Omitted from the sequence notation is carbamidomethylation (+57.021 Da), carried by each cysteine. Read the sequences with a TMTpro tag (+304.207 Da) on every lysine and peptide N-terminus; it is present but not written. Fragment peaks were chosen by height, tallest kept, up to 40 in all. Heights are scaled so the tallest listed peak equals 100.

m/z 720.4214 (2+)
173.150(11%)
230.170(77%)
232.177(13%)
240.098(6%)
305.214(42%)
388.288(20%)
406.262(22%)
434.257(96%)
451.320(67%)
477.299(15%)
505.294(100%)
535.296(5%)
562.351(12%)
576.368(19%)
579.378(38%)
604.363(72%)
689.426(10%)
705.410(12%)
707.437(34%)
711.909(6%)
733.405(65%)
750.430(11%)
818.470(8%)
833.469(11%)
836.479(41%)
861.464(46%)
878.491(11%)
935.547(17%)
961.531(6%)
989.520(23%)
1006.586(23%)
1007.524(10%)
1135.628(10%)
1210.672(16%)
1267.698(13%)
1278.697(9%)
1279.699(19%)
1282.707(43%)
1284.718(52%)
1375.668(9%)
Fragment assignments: 505.29 is b2 | 434.26 is b1 | 604.36 is b3 | 451.32 is y1 | 733.41 is b4 | 861.46 is b5 | 305.21 is tag ion | 836.48 is y4 | 579.38 is y2 | 707.44 is y3 | 989.52 is b6 | 1006.59 is y6 | 406.26 is a1 | 576.37 is a3 | 935.55 is y5 | 477.30 is a2 | 562.35 is y2-NH3 | 705.41 is a4 | 833.47 is a5 | 689.43 is y3-H2O | 818.47 is y4-H2O | 711.91 is parent-NH3^2 | 961.53 is a6
Top candidate: EAVEQQK - very high, 99%
PTMs: only the fixed ones
Calculated monoisotopic mass: 1438.8277 Da
Mass error: +0.4 ppm
Cleavages seen: 6 of 6
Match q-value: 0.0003
Taxon: Homo sapiens
Stretches of unproven order: none

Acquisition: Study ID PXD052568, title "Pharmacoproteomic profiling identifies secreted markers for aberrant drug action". Organism: Homo sapiens. The sample: strain: HepaRG. The protein sample was treated with trypsin for digestion.